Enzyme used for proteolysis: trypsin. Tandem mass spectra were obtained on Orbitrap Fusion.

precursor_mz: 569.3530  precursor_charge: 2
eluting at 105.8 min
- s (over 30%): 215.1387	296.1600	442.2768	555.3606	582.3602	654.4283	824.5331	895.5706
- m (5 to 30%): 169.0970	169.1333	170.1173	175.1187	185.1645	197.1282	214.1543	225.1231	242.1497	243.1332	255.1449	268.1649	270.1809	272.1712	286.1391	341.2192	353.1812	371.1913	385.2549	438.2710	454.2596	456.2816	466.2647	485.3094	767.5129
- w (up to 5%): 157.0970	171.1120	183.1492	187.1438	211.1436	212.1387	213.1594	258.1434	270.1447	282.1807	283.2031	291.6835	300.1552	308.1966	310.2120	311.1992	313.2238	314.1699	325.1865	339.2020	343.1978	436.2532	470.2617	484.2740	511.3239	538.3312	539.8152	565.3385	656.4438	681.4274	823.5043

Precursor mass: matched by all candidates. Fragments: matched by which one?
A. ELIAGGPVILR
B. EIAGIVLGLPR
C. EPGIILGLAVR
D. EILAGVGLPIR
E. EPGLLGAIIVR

B, i.e. EIAGIVLGLPR. Matching b and y ions: 5 for A, 13 for B, 1 for C, 7 for D and 1 for E.

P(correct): 0.99
What each peak is: 215.1387 (a(2)), 654.4283 (y(6)), 895.5706 (y(9)), 555.3606 (y(5)), 442.2768 (y(4)), 824.5331 (y(8)), 296.1600 (b(3)-H2O), 255.1449 (y(2)-NH3), 353.1812 (b(4)-H2O), 243.1332 (b(2)), 272.1712 (y(2)), 371.1913 (b(4)), 242.1497 (int. IAG), 767.5129 (y(7)), 466.2647 (b(5)-H2O), 175.1187 (y(1)), 225.1231 (b(2)-H2O), 268.1649 (int. GLP), 270.1809 (int. GIV), 185.1645 (int. IV-CO), 456.2816 (a(5)), 385.2549 (y(3)), 341.2192 (int. AGIV), 213.1594 (int. IV), 171.1120 (int. GI), 565.3385 (b(6)-H2O), 484.2740 (b(5)), 314.1699 (b(3)), 211.1436 (int. LP), 183.1492 (int. LP-CO), 538.3312 (y(5)-NH3), 343.1978 (a(4))
Probable second peptide in the scan: GDLGVELPVAAVPPIQK/3 at m/z 568.33, with 286.1391 (b(3)), 485.3094 (y(4)), 582.3602 (y(5)), 681.4274 (y(6)), 823.5043 (y(8))